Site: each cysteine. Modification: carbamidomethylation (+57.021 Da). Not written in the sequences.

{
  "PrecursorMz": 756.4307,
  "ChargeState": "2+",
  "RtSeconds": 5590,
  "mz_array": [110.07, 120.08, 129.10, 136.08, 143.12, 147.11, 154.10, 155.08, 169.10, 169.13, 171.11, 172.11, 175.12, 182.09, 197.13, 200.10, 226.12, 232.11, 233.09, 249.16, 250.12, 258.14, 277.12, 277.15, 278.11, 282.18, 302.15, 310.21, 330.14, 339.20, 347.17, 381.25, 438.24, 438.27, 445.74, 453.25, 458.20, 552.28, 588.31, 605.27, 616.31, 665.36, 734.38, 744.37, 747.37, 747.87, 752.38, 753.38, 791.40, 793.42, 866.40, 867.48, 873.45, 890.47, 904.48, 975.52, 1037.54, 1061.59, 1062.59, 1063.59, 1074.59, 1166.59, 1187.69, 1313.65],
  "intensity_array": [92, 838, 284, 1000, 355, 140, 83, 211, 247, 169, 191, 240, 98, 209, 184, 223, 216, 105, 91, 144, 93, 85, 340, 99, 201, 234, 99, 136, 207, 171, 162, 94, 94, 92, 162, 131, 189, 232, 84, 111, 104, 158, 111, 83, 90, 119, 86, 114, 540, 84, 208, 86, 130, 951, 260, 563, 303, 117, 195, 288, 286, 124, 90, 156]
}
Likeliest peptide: GVPALVALGASSQSVR, 90%
Theoretical neutral mass: 1510.8467 Da
Intensity explained: 17%
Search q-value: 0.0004
Species: Bos taurus
Measured neutral mass: 1510.847 Da
Peak annotations:
| m/z | ion |
|---|---|
| 975.52 | y10+ |
| 791.40 | y8+ |
| 1074.59 | y11+ |
| 129.10 | a2+ |
| 904.48 | y9+ |
| 734.38 | y7+ |
| 175.12 | y1+ |
| 438.27 | b5+ |
| 1187.69 | y12+ |
Likely co-fragmented peptide: QAFEFPQINYQK (2+, m/z 756.88): y1+ 147.11, b2+ 200.10, b3+ 347.17, y3+ 438.24, y4+ 552.28, y5+ 665.36, y6+ 793.42, y7+ 890.47, y8+ 1037.54, y9+ 1166.59, y10+ 1313.65

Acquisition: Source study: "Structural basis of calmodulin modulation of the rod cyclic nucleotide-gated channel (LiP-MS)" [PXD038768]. The analysed material came from Bos taurus. Sample conditions: material: rod outer segment membranes. The protein sample was treated with trypsin for digestion. The spectra come from Orbitrap Exploris 480, and fragmentation was by HCD.